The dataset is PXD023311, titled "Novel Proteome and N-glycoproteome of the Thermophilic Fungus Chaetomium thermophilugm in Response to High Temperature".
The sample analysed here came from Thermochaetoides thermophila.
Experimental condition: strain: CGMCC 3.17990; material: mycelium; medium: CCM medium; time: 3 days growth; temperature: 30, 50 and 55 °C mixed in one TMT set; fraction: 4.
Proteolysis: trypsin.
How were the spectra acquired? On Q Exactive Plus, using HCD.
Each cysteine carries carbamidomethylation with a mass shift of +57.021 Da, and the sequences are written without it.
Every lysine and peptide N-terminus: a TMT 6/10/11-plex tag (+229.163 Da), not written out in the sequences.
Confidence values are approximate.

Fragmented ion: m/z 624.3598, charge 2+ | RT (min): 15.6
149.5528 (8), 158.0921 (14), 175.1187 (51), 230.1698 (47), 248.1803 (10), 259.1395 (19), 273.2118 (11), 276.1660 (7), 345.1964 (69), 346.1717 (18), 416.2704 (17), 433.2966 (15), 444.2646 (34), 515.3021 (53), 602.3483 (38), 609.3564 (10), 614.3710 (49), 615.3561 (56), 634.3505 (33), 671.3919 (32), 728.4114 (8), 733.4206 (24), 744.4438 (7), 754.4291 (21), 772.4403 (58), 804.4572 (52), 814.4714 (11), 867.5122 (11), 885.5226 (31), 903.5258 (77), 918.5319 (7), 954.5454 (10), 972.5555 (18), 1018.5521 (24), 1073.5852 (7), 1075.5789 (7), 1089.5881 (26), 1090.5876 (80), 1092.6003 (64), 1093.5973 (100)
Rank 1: DVAVGTLSTR
How sure: high
Molecular formula: C50[13C]4H95N14[15N]O18; Precursor error: -2.7 ppm; Intensity explained: 66%; Backbone bonds with an ion: 9 of 9; Protein's organism: Chaetomium thermophilum
Ions assigned: {"158.0921": "y1-NH3", "175.1187": "y1", "230.1698": "intact tag", "259.1395": "y2-NH3", "276.1660": "y2", "345.1964": "b1", "346.1717": "y3-NH3", "416.2704": "a2", "444.2646": "b2", "515.3021": "b3", "614.3710": "b4", "615.3561": "prec-H2O^2", "634.3505": "y6", "671.3919": "b5", "733.4206": "y7", "744.4438": "a6", "754.4291": "b6-H2O", "772.4403": "b6", "804.4572": "y8", "867.5122": "b7-H2O", "885.5226": "b7", "903.5258": "y9", "954.5454": "b8-H2O", "972.5555": "b8"}